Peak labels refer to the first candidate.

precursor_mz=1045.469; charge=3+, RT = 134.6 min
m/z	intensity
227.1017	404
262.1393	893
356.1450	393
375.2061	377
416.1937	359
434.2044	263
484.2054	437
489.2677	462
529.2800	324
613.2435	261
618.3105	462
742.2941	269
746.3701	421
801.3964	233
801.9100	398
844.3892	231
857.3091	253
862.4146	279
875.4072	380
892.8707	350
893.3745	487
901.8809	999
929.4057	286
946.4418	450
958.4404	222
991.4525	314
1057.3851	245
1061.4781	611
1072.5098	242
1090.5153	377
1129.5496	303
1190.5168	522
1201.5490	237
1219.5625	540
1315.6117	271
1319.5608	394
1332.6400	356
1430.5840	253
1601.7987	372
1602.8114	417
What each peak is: 262.1393 y2 +KD, 489.2677 y4 +NL, 618.3105 y5 +E, 746.3701 y6 +Q, 875.4072 y7 +E, 946.4418 y8 +A, 1061.4781 y9 +D, 1190.5168 y10 +E, 1319.5608 y11 +E, 901.8809 y15++, 434.2044 b5, 862.4146 b8 +IWE, 991.4525 b9 +E, 1090.5153 b10 +V, 1219.5625 b11 +E, 1332.6400 b12 +L, 1430.5840 y12-NH3, 892.8707 y15-H2O++, 893.3745 y15-NH3++, 416.1937 b5-H2O, 529.2800 b6-H2O, 844.3892 b8-H2O, 1072.5098 b10-H2O, 1201.5490 b11-H2O, 227.1017 int. PE, 356.1450 int. PEE, 375.2061 int. GGFI, 484.2054 int. PEEQ, 613.2435 int. PEEQE, 742.2941 int. PEEQEE
What it could be:
1. TAGGFIWEEVELPEEQEEDAEQENLKD (0.99)
Mods: none
Elemental formula: C135H200N32O54
Calculated mass: 3133.3888 Da
Intensity explained: 80%
Backbone bonds with an ion: 15 of 26
Source protein: Nuclease-associated modular DNA-binding 1 domain-containing protein (ABID13_000105, A0A3E2VFI1)
Residues: 125-151
Species: Enterocloster citroniae
Stretches of unproven order: T1-F5, I6-E8, P13-Q16, N24-L25, K26-D27

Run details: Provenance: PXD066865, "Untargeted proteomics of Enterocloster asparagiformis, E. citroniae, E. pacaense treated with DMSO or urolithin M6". Study of urolithin metabolism by gut Enterocloster species. Cultures of E. asparagiformis, E. citroniae and E. pacaense were treated with urolithin M6 or DMSO vehicle, and untargeted proteomics was used to find proteins induced by the urolithin, leading to a 10-hydroxy urolithin dehydroxylase operon (uxd). Sample details: material: cell lysate; treatment: vehicle (DMSO); time: 4 h. The peptides come from proteins digested with trypsin. Instrument used: Orbitrap Fusion.